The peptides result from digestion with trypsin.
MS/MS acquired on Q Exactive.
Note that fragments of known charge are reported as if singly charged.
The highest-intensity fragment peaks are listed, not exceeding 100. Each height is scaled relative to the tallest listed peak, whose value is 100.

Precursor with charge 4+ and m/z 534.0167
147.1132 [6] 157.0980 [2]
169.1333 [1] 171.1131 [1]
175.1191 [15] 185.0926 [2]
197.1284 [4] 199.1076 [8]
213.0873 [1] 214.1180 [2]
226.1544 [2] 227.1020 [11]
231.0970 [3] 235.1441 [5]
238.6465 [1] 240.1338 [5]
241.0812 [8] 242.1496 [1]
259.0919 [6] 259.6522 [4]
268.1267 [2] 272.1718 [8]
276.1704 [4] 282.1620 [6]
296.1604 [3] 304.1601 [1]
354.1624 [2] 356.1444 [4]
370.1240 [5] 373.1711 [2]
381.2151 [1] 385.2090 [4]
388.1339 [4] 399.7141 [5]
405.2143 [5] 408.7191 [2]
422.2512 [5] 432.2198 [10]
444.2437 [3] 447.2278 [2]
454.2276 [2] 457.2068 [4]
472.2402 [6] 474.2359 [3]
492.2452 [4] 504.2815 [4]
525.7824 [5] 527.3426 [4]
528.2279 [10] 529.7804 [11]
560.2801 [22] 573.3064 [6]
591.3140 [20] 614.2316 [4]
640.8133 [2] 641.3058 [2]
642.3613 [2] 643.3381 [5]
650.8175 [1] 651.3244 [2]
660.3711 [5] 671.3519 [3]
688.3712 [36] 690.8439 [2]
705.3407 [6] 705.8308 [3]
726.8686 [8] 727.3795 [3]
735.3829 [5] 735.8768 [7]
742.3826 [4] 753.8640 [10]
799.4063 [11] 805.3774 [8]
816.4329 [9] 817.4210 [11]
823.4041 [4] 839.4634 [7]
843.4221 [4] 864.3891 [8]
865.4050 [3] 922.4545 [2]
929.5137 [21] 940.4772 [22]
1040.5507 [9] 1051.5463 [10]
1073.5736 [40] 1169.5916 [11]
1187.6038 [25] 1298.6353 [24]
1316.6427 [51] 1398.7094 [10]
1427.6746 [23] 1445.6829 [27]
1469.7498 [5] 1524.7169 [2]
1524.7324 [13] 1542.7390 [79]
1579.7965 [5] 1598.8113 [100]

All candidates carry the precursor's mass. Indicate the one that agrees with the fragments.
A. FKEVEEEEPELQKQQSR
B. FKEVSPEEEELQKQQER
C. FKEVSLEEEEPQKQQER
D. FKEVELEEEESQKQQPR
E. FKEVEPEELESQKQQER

B - FKEVSPEEEELQKQQER.

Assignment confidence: 0.99
Peak identities: SP-CO internal at 157.0980; y1 at 175.1191; SP internal at 185.0926; PE-CO internal at 199.1076; PE internal at 227.1020; EE-CO internal at 231.0970; EE-H2O internal at 241.0812; LQ internal at 242.1496; EE internal at 259.0919; b2 at 276.1704; b5 2+ at 296.1604; y2 at 304.1601; PEE internal at 356.1444; EEE-H2O internal at 370.1240; EEE internal at 388.1339; y6-H2O 2+ at 399.7141; b3 at 405.2143; y6 2+ at 408.7191; y3 at 432.2198; KEVS internal at 444.2437; b4 at 504.2815; y8 2+ at 529.7804; y4 at 560.2801; b5-H2O at 573.3064; b5 at 591.3140; PEEEE internal at 614.2316; a6 at 660.3711; b6 at 688.3712; y6 at 816.4329; y7 at 929.5137; y8-H2O at 1040.5507; y9-H2O at 1169.5916; y9 at 1187.6038; y10-H2O at 1298.6353; y10 at 1316.6427; b12-H2O at 1427.6746; b12 at 1445.6829; y12-H2O at 1524.7324; y12 at 1542.7390